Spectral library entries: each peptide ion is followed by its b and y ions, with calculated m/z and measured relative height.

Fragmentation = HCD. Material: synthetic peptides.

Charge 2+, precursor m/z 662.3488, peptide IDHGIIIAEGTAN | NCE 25
  133.061 [69] "y1"
  204.098 [77] "y2"
  229.118 [1] "b2"
  305.146 [15] "y3"
  362.167 [32] "y4"
  366.177 [8] "b3"
  381.729 [1] "b7^2"
  417.248 [6] "b8^2"
  423.199 [13] "b4"
  481.769 [33] "b9^2"
  491.210 [33] "y5"
  510.280 [28] "b10^2"
  536.283 [51] "b5"
  560.803 [50] "b11^2"
  562.247 [47] "y6"
  596.322 [16] "b12^2"
  649.367 [82] "b6"
  675.331 [15] "y7"
  762.451 [100] "b7"
  788.415 [5] "y8"
  833.488 [80] "b8"
  962.531 [69] "b9"
  1019.552 [36] "b10"
  1120.600 [41] "b11"
  1191.637 [16] "b12"

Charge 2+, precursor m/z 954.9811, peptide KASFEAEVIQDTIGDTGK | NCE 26
  147.113 [7] "y1"
  200.139 [12] "b2"
  204.134 [28] "y2"
  305.182 [93] "y3"
  420.209 [14] "y4"
  434.240 [13] "b4"
  477.230 [85] "y5"
  563.282 [55] "b5"
  590.314 [25] "y6"
  634.320 [32] "b6"
  691.362 [68] "y7"
  763.362 [56] "b7"
  806.389 [47] "y8"
  862.430 [100] "b8"
  934.448 [78] "y9"
  975.515 [59] "b9"
  1047.532 [97] "y10"
  1103.573 [22] "b10"
  1146.600 [50] "y11"
  1218.600 [32] "b11"
  1275.643 [43] "y12"
  1346.680 [51] "y13"
  1432.732 [12] "b13"
  1604.780 [9] "b15"

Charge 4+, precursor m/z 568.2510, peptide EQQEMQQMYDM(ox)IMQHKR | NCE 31
  175.119 [36] "y1"
  258.108 [34] "b2"
  303.214 [8] "y2"
  386.167 [7] "b3"
  413.199 [7] "y9^3"
  440.273 [21] "y3"
  480.249 [26] "y7^2"
  515.210 [38] "b4"
  537.763 [39] "y8^2"
  619.294 [100] "y9^2"
  646.250 [18] "b5"
  684.815 [62] "y10^2"
  699.372 [31] "y5"
  748.844 [19] "y11^2"
  774.309 [6] "b6"
  812.456 [16] "y6"
  1074.518 [6] "y8"

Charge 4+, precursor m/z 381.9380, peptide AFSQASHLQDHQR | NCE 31
  175.119 [36] "y1"
  219.113 [17] "b2"
  220.622 [15] "y3^2"
  303.178 [33] "y2"
  306.145 [2] "b3"
  311.827 [5] "y7^3"
  340.837 [5] "y8^3"
  342.165 [2] "y5^2"
  364.516 [3] "y9^3"
  398.707 [17] "y6^2"
  434.203 [1] "b4"
  436.213 [2] "y11^3"
  440.236 [100] "y3"
  467.236 [55] "y7^2"
  485.236 [2] "y12^3"
  485.741 [1] "b9^2"
  505.241 [1] "b5"
  510.752 [35] "y8^2"
  546.271 [57] "y9^2"
  555.263 [39] "y4"
  610.300 [3] "y10^2"
  653.816 [16] "y11^2"
  683.322 [74] "y5"
  796.406 [66] "y6"
  933.465 [8] "y7"
  1020.497 [7] "y8"
  1091.534 [5] "y9"

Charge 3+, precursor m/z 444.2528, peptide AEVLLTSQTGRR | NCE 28
  175.119 [3] "y1"
  201.087 [30] "b2"
  300.155 [9] "b3"
  309.178 [1] "y5^2"
  331.220 [1] "y2"
  352.694 [3] "y6^2"
  388.242 [1] "y3"
  403.217 [18] "y7^2"
  413.239 [2] "b4"
  459.759 [47] "y8^2"
  489.289 [1] "y4"
  516.301 [72] "y9^2"
  526.324 [1] "b5"
  565.836 [100] "y10^2"
  617.348 [1] "y5"
  630.357 [11] "y11^2"
  704.380 [1] "y6"
  805.427 [1] "y7"
  918.512 [1] "y8"

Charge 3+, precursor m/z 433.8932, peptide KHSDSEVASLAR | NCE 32
  175.119 [18] "y1"
  180.124 [1] "y3^2"
  223.640 [2] "y4^2"
  234.614 [1] "b4^2"
  246.156 [17] "y2"
  259.158 [1] "y5^2"
  266.161 [9] "b2"
  278.130 [2] "b5^2"
  308.692 [1] "y6^2"
  342.651 [10] "b6^2"
  353.193 [3] "b3"
  359.240 [21] "y3"
  392.185 [5] "b7^2"
  427.704 [1] "b8^2"
  446.272 [81] "y4"
  468.220 [5] "b4"
  471.220 [1] "b9^2"
  517.309 [100] "y5"
  555.252 [4] "b5"
  563.280 [1] "b11^2"
  586.289 [1] "y11^2"
  616.378 [15] "y6"
  684.295 [33] "b6"
  745.420 [1] "y7"
  783.363 [7] "b7"
  832.452 [1] "y8"
  854.400 [1] "b8"
  941.432 [1] "b9"
  1034.511 [1] "y10"

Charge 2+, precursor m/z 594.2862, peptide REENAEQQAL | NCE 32
  132.102 [17] "y1"
  203.139 [19] "y2"
  286.151 [3] "b2"
  300.640 [8] "b5^2"
  331.198 [2] "y3"
  365.162 [18] "b6^2"
  415.194 [7] "b3"
  429.191 [8] "b7^2"
  459.256 [1] "y4"
  493.220 [13] "b8^2"
  528.739 [12] "b9^2"
  529.237 [27] "b4"
  600.274 [58] "b5"
  729.316 [100] "b6"
  857.375 [53] "b7"
  985.433 [32] "b8"
  1056.470 [9] "b9"

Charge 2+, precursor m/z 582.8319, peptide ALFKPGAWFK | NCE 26
  147.113 [13] "y1"
  185.128 [17] "b2"
  294.181 [12] "y2"
  332.197 [8] "b3"
  417.237 [5] "y7^2"
  460.292 [3] "b4"
  480.261 [4] "y3"
  490.771 [20] "y8^2"
  547.313 [10] "y9^2"
  551.298 [2] "y4"
  557.345 [2] "b5"
  608.319 [4] "y5"
  685.403 [3] "b7"
  705.372 [100] "y6"
  833.467 [22] "y7"
  871.482 [15] "b8"
  980.535 [34] "y8"
  1018.551 [8] "b9"

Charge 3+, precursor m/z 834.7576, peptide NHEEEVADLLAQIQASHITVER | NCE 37
  175.119 [36] "y1"
  252.109 [85] "b2"
  304.162 [11] "y2"
  369.656 [8] "b6^2"
  377.714 [9] "y6^2"
  381.152 [38] "b3"
  403.230 [10] "y3"
  421.230 [4] "y7^2"
  456.749 [4] "y8^2"
  462.688 [16] "b8^2"
  504.278 [36] "y4"
  510.194 [15] "b4"
  519.230 [14] "b9^2"
  520.778 [4] "y9^2"
  575.772 [7] "b10^2"
  577.320 [9] "y10^2"
  617.362 [30] "y5"
  639.237 [47] "b5"
  676.868 [6] "y12^2"
  738.305 [33] "b6"
  754.421 [24] "y6"
  809.342 [16] "b7"
  841.453 [48] "y7"
  912.490 [77] "y8"
  924.369 [100] "b8"
  1037.453 [53] "b9"
  1040.548 [98] "y9"
  1150.537 [9] "b10"
  1153.632 [54] "y10"
  1221.575 [11] "b11"
  1281.691 [39] "y11"
  1352.728 [41] "y12"
  1465.812 [12] "y13"

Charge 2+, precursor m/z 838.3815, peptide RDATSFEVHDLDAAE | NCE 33
  148.060 [3] "y1"
  219.098 [3] "y2"
  272.135 [4] "b2"
  290.135 [1] "y3"
  343.172 [1] "b3"
  404.185 [2] "b7^2"
  405.162 [1] "y4"
  444.220 [2] "b4"
  453.719 [1] "b8^2"
  518.246 [1] "y5"
  522.249 [22] "b9^2"
  531.252 [4] "b5"
  579.762 [96] "b10^2"
  633.273 [1] "y6"
  636.304 [15] "b11^2"
  678.321 [7] "b6"
  693.818 [100] "b12^2"
  729.336 [29] "b13^2"
  764.855 [8] "b14^2"
  770.332 [6] "y7"
  807.363 [40] "b7"
  869.400 [1] "y8"
  906.432 [38] "b8"
  998.443 [1] "y9"
  1043.490 [6] "b9"
  1158.517 [4] "b10"
  1271.601 [1] "b11"
  1386.628 [1] "b12"

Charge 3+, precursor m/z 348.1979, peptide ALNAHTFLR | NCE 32
  175.119 [91] "y1"
  185.128 [9] "b2"
  288.203 [14] "y2"
  299.171 [6] "b3"
  337.193 [31] "y5^2"
  372.711 [8] "y6^2"
  429.733 [5] "y7^2"
  435.271 [33] "y3"
  536.319 [100] "y4"
  673.378 [34] "y5"
  744.415 [13] "y6"
  858.458 [6] "y7"